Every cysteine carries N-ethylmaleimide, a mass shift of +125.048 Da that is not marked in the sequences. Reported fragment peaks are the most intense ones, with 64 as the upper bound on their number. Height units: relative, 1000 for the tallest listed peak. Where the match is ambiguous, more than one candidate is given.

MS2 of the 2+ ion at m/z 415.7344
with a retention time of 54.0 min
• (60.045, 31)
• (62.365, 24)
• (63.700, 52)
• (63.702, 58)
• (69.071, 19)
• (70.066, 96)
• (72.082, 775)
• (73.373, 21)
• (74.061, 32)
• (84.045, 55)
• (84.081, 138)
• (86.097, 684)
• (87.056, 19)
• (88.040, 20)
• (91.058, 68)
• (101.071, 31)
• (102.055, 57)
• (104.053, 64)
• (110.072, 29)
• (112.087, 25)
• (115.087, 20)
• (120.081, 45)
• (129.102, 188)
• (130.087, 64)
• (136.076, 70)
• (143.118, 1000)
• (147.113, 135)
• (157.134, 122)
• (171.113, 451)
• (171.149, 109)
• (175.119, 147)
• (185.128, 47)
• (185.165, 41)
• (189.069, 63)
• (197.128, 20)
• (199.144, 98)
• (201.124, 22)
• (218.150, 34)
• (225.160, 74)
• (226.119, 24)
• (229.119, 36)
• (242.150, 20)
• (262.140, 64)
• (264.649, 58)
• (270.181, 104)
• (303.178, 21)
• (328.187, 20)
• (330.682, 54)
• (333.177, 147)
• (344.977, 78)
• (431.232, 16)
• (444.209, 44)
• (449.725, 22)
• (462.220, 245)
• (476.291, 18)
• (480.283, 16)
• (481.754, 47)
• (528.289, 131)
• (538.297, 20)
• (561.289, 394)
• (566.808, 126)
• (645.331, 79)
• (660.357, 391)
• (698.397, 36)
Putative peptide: GLVVEADK (confidence 99%)
Mods: none
Chemical formula: C36H63N9O13
Calculated monoisotopic mass: 829.4545 Da
Share of listed intensity explained: 73%
Bonds covered: 6 of 7
Order not shown by the fragments: G1-L2
Assignments:
143.118	a2
72.082	Imm-V
86.097	Imm-L/I
171.113	b2
561.289	y5
660.357	y6
462.220	y4
129.102	y1-H2O
333.177	y3
84.081	Imm-K-NH3
147.113	y1
171.149	int VV-CO
270.181	b3
199.144	int VV
130.087	y1-NH3
262.140	y2
102.055	Imm-E
84.045	Imm-E-H2O
330.682	y6²⁺
444.209	y4-H2O
229.119	int VE
201.124	int VE-CO
88.040	Imm-D
328.187	int VVE
480.283	b5-H2O

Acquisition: Sample: Drosophila melanogaster. The sample: strain: S2R+; material: cells; genotype: control knockdown (lacZ dsRNA). Digested with trypsin. Peptides were fragmented with HCD and the spectra were recorded on Q Exactive Plus.